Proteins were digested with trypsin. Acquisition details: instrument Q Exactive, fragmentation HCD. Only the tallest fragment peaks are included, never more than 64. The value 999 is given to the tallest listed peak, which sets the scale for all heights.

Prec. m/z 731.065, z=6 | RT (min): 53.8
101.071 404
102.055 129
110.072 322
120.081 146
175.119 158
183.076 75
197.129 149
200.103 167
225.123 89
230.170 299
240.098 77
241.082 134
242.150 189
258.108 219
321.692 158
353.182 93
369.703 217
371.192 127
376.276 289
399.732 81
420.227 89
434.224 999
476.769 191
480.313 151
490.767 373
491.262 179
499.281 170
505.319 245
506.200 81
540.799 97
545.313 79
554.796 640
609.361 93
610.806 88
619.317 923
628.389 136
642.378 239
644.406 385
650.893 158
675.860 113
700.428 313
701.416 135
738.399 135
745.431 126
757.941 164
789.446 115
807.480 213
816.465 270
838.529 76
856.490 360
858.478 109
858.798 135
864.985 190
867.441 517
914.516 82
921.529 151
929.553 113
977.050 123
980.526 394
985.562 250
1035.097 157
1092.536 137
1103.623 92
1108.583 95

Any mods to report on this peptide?
Yes. What should be reported: a TMT 6/10/11-plex tag on the N-terminus and a TMT 6/10/11-plex tag on K26.

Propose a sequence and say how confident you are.
(+229.16)-LHEEEIQELQAQIQEQHVQIDVDVSK(+229.16)PDLTAALR
Confidence: 0.99
Other contenders: none found

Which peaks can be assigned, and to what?
immonium Q: 101.071
immonium E: 102.055
immonium H: 110.072
y1: 175.119
int. QA: 200.103
tag ion: 230.170
int. QE-H2O: 240.098
int. IQ: 242.150
int. QE: 258.108
int. EIQ-H2O: 353.182
b4++: 369.703
int. EIQ: 371.192
b5++: 434.224
b2: 480.313
b6++: 490.767
b7++: 554.796
b3: 609.361
b8-NH3++: 610.806
b8++: 619.317
y10-NH3++: 642.378
y6: 644.406
y10++: 650.893
b9++: 675.860
y11++: 700.428
b4: 738.399
y12++: 757.941
y13++: 807.480
y8: 856.490
y14++: 864.985
b5: 867.441
y15++: 921.529
y16-NH3++: 977.050
b6: 980.526
y16++: 985.562
y17++: 1035.097
y18++: 1103.623
b7: 1108.583